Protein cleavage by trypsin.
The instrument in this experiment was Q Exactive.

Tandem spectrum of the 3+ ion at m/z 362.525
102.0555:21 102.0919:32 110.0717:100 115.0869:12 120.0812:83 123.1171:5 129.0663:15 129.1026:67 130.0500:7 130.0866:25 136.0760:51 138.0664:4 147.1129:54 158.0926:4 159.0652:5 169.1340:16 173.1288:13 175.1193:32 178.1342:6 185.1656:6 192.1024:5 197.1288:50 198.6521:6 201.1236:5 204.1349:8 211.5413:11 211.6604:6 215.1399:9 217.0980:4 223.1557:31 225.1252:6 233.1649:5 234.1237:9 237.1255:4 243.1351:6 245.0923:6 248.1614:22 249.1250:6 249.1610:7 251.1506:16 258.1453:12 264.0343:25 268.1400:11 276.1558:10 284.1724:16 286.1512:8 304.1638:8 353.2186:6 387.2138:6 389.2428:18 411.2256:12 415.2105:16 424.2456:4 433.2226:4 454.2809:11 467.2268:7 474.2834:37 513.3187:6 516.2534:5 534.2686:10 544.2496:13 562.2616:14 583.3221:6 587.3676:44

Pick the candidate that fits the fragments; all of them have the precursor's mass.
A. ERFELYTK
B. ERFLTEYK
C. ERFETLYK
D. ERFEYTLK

Answer: A (ERFELYTK). Totals of matched b and y ions: 6 for A, 3 for B, 4 for C and 4 for D.

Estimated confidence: almost certain
Ion assignments: 102.0555 -> a1, 120.0812 -> imm. F, 129.1026 -> y1-H2O, 130.0866 -> y1-NH3, 136.0760 -> imm. Y, 147.1129 -> y1, 248.1614 -> y2, 268.1400 -> b2-H2O, 286.1512 -> b2, 411.2256 -> y3, 415.2105 -> b3-H2O, 433.2226 -> b3, 534.2686 -> a4, 544.2496 -> b4-H2O, 562.2616 -> b4